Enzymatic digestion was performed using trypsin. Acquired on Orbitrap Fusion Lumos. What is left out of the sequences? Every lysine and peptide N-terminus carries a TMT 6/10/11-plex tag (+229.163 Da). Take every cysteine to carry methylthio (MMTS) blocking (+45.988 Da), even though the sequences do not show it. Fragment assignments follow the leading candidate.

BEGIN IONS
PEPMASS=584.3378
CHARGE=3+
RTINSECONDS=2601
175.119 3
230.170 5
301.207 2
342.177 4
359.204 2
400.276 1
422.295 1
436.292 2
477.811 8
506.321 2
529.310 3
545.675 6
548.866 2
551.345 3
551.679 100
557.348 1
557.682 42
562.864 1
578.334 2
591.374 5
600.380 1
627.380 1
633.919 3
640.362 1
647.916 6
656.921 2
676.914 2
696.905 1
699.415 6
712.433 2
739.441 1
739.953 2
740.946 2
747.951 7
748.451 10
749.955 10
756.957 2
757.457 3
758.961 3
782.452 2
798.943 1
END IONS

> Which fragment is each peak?
prec-98^3 551.68; b5-98^2 477.81; b9-98^2 647.92; y7 699.42; b8-98^2 591.37; intact tag 230.17; y3-17 342.18; y1 175.12; y5 529.31; prec-18^3 578.33; y3 359.20; y11-98^2 676.91; b6-98^2 506.32; b4^2 436.29; b1 301.21; y8-98 782.45; b11-98^2 739.95; y10-98^2 627.38; b7-98^2 562.86; b2 400.28; b9^2 696.91; b8^2 640.36

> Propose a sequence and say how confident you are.
AVNKT(ph)GIGLPSR [confident, 99%]